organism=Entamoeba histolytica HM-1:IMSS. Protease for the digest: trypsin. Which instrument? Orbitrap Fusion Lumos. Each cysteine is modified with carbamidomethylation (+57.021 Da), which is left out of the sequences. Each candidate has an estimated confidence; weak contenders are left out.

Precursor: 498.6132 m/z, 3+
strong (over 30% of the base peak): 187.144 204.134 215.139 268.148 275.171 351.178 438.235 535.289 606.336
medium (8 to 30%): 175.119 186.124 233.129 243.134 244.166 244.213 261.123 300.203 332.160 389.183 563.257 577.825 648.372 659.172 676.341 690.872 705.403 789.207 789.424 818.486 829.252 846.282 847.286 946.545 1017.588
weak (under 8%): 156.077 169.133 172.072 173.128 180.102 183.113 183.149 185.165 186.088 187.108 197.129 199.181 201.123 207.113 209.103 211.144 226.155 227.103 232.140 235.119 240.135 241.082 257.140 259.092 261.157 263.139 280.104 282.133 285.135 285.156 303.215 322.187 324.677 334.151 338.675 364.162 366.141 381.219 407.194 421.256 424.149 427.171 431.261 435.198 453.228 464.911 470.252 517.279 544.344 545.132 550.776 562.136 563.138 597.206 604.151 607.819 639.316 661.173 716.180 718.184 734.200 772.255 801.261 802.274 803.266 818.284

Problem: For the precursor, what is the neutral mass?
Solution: Multiplying (m/z − 1.00728) by 3 gives a neutral mass of 1492.818 Da.

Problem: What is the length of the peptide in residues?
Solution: 13 residues in total.

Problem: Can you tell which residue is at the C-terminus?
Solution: Arginine, symbol R.

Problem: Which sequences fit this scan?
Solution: IPEHAQIVANVFR
Confidence: 0.99
Other contenders: none close

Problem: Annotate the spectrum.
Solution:
y_1: 175.12
a_2: 183.15
b_2: 211.14
internal VAN: 285.16
y_2: 322.19
b_6 2+: 338.68
internal PEH: 364.16
y_3: 421.26
internal PEHA: 435.20
internal PEHAQ: 563.26
y_10 2+: 577.83
y_5: 606.34
b_6: 676.34
y_12 2+: 690.87
y_6: 705.40
b_7: 789.42
y_7: 818.49
y_8: 946.55
y_9: 1017.59